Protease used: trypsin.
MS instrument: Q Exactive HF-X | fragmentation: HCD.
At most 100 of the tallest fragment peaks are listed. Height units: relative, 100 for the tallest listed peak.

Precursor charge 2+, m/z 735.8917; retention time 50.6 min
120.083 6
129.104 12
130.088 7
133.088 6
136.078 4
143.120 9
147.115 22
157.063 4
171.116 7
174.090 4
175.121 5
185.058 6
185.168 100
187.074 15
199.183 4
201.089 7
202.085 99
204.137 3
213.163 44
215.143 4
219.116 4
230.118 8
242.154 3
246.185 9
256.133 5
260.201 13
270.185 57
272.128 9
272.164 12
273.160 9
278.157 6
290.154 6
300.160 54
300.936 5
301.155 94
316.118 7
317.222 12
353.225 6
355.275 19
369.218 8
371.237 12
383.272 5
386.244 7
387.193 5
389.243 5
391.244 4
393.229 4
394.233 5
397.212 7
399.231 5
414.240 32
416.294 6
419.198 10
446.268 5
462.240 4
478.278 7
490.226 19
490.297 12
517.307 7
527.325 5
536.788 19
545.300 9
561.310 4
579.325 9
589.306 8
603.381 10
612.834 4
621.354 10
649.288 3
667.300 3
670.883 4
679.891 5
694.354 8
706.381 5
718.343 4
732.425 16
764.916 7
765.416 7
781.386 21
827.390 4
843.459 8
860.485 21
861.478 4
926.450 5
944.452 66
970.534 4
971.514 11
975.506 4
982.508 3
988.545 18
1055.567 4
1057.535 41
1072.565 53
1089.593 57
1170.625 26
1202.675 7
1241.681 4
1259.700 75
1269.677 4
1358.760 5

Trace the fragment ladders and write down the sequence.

The 2+ precursor at m/z 735.8917 corresponds to a neutral mass of 1469.769 Da.

Start at 19.018 (water plus a proton) and follow the y series from the C-terminus:
y1 147.115: +128.097 = K
y2 278.157: +131.042 = M
y3 391.244: +113.087 = L/I
y4 478.278: +87.034 = S
y5 579.325: +101.047 = T
y6 694.354: +115.029 = D
y7 781.386: +87.032 = S
y8 944.452: +163.066 = Y
y9 1057.535: +113.083 = L/I
y10 1170.625: +113.090 = L/I
Difference between MH+ and the last y ion: 300.15 = an unassigned stretch

b series, N-terminal end first, starting from the mass of a proton (1.007):
b2 202.085: +201.078 = possibly N + S
b3 301.155: +99.070 = V
b4 414.240: +113.085 = L/I
b5 527.325: +113.085 = L/I

What the steps support is <gap 201.078>VLLYSDTSLMK; they leave the rest open. Mass does not tell L from I, so L stands for either.

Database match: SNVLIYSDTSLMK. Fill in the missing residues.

Gap 201.078 -> SN (201.075)
Total: 1469.744 Da calculated, 1469.769 Da from the precursor.

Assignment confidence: confident
Identified fragments: y1 at 147.115, y2 at 278.157, y3 at 391.244, y4 at 478.278, y5 at 579.325, y6 at 694.354, y7 at 781.386, y8 at 944.452, y9 at 1057.535, y10 at 1170.625, b2 at 202.085, b3 at 301.155, b4 at 414.240, b5 at 527.325, y1-H2O at 129.104, y1-NH3 at 130.088, y5-H2O at 561.310, y8-H2O at 926.450, b2-NH3 at 185.058, b4-NH3 at 397.212, a2 at 174.090, a3 at 273.160, a4 at 386.244, imm(Y) at 136.078
Looks chimeric with: IVGLTQQELTELK (2+, m/z 736.43): b2 at 213.163, y2 at 260.201, b3 at 270.185, b4 at 383.272, y3 at 389.243, y4 at 490.297, y5 at 603.381, y6 at 732.425, y7 at 860.485, y8 at 988.545, y9 at 1089.593, y10 at 1202.675, y11 at 1259.700